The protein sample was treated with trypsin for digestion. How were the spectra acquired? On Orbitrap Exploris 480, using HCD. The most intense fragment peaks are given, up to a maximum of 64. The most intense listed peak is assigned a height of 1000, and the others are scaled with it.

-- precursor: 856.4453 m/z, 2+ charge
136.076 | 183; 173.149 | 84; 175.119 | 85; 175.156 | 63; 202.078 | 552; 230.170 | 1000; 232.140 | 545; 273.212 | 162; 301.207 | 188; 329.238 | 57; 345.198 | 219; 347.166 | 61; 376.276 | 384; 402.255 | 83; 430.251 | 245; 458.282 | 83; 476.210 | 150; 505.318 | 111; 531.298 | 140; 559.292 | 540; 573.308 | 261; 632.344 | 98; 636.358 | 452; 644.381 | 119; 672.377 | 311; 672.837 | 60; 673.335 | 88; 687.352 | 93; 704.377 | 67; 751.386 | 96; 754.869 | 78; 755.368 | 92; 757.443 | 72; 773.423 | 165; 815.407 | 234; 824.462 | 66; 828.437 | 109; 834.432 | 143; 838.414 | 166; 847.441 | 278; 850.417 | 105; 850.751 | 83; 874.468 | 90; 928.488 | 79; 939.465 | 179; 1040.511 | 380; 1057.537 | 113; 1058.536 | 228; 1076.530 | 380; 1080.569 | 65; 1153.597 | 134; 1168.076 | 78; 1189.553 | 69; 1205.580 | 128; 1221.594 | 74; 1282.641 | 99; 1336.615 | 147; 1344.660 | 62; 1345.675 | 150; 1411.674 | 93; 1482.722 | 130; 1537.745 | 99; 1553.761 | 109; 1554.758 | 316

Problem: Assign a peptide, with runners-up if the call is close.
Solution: [+229.1629]-AEEITTSDMEK[+229.1629]
Confidence: 99%

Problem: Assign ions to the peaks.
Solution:
ion	m/z
cleaved tag	230.170
a1	273.212
b1	301.207
y1	376.276
a2	402.255
b2	430.251
y2	505.318
a3	531.298
b3	559.292
y3	636.358
a4	644.381
b4	672.377
y4	751.386
b5	773.423
y5	838.414
precursor-H2O(2+)	847.441
b6	874.468
y6	939.465
y7	1040.511
b8	1076.530
y8	1153.597
b9-H2O	1189.553
y9	1282.641
b10	1336.615
y10	1411.674

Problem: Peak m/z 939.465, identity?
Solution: That's y6 at m/z 939.465, in other words the last 6 residues (TSDMEK), charge 1+.

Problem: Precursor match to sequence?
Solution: The calculated m/z comes out at 856.4449, for an error of +0.5 ppm.

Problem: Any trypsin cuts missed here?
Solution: No missed sites.